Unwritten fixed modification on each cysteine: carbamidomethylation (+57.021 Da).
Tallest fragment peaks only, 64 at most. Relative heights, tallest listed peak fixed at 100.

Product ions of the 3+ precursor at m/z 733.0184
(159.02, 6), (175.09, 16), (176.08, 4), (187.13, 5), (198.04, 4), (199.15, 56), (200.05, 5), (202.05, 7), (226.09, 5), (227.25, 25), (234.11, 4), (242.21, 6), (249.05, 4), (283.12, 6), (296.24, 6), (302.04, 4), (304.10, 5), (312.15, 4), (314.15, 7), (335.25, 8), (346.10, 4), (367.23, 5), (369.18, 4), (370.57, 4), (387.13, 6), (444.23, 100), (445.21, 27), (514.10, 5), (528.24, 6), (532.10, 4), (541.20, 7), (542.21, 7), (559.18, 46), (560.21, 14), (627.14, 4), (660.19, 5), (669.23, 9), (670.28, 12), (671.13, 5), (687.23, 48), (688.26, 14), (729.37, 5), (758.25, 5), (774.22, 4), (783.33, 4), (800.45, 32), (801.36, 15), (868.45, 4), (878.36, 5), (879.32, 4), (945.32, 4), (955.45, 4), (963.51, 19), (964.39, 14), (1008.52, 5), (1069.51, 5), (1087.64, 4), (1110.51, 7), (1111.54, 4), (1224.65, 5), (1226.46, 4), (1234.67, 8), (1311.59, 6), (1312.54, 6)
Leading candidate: LISVDTEQSNFYLQN[Deamidated]GPDR (prob. 95%)
Chemical formula: C95H145N25O35; Explained intensity: 79%; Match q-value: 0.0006; Protein's organism: Mus musculus; Precursor neutral mass: 2196.033 Da; Residues whose order the peaks leave open: V4-D5, T6-E7, P17-D18
Interpreted peaks:
- y1, 175.09
- a2, 199.15
- b2, 227.25
- b3-H2O, 296.24
- b3, 314.15
- y3-H2O, 369.18
- y3, 387.13
- y4, 444.23
- y4 iso1, 445.21
- b5, 528.24
- y5-H2O, 541.20
- y5, 559.18
- y5 iso1, 560.21
- y6-H2O, 669.23
- y6-NH3, 670.28
- y6-NH3 iso1, 671.13
- y6, 687.23
- y6 iso1, 688.26
- b7, 758.25
- y7-NH3, 783.33
- y7, 800.45
- y7 iso1, 801.36
- b9-H2O, 955.45
- y8, 963.51
- y8 iso1, 964.39
- b10-H2O, 1069.51
- b10, 1087.64
- y9, 1110.51
- y9 iso1, 1111.54
- y10, 1224.65
- b11, 1234.67
- y11, 1311.59
- y11 iso1, 1312.54

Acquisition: The sample comes from Mus musculus. Enzyme used for proteolysis: trypsin. Low-resolution MS/MS; allow 0.5 m/z on fragment masses.